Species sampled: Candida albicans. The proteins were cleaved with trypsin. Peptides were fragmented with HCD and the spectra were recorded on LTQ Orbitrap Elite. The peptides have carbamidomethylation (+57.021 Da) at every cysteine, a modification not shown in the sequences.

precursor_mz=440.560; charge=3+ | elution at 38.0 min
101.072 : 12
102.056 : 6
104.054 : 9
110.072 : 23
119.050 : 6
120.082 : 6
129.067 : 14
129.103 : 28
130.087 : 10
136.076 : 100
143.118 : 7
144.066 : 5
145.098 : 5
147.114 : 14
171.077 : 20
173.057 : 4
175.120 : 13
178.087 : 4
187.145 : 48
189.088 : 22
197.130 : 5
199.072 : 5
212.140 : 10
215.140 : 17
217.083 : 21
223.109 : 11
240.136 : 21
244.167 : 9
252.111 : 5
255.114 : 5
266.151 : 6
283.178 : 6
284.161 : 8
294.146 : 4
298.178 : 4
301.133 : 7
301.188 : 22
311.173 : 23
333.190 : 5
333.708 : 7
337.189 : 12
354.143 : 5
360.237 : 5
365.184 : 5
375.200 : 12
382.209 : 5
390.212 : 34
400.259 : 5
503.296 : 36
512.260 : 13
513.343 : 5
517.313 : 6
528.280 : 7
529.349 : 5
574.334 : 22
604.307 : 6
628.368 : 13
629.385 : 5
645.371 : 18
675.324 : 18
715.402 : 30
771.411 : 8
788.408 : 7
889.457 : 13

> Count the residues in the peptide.
Residue count: 11.

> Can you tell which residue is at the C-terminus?
K (lysine).

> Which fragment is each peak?
147.114 y1 +K
375.200 y3 +NN
512.260 y4 +H
675.324 y5 +Y
788.408 y6 +I
889.457 y7 +T
217.083 b2 +TD
129.103 y1-H2O
130.087 y1-NH3
199.072 b2-H2O
189.088 a2
110.072 imm. H
136.076 imm. Y

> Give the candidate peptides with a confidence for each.
TDTLTIYHNNK - 0.99